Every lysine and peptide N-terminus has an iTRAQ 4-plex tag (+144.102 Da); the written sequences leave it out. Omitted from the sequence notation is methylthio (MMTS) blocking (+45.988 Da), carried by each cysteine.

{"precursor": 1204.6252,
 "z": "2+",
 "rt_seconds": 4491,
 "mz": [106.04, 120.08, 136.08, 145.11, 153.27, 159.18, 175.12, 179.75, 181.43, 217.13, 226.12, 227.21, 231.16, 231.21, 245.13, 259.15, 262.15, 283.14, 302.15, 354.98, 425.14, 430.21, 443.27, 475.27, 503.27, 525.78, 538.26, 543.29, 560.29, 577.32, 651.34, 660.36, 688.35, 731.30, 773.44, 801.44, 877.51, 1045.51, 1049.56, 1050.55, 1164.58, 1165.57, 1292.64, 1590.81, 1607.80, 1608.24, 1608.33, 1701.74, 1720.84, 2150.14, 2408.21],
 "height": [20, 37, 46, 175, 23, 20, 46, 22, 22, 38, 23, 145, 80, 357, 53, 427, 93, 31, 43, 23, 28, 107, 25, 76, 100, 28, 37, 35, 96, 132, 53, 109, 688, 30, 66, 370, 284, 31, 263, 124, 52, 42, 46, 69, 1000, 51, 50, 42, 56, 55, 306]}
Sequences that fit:
1. NPFGQIPAFQDGDLLLFESR (50%)
2. NPFGQIPAFQDGDLILFESR (50%)
The sequence fits with Ile and with Leu.
Observed mass: 2407.236 Da
Interpreted peaks for the leading candidate: y1 at 175.12, y2 at 262.15, y4 at 538.26, y5 at 651.34, y7 at 877.51, y9 at 1049.56, y10 at 1164.58, y11 at 1292.64, y14 at 1607.80, b1 at 259.15, b3 at 503.27, b4 at 560.29, b5 at 688.35, b6 at 801.44, y2-NH3 at 245.13, a1 at 231.16, a3 at 475.27, a5 at 660.36, a6 at 773.44, internal-PFG at 302.15, internal-PFGQ at 430.21, internal-PFGQI at 543.29, imm. F at 120.08, cleaved tag at 145.11

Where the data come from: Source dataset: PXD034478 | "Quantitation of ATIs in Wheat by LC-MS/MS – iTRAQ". The study covers Triticum aestivum and Triticum turgidum subsp. durum. Sample conditions: material: wholemeal flour (grain); extract: total extractable protein (50% 1-propanol, Tris-HCl, DTT), tryptic peptides; itraq mix: control cultivar (114, 116) and ATI-silenced line (115, 117). Protease used: trypsin. The data come from Q Exactive HF.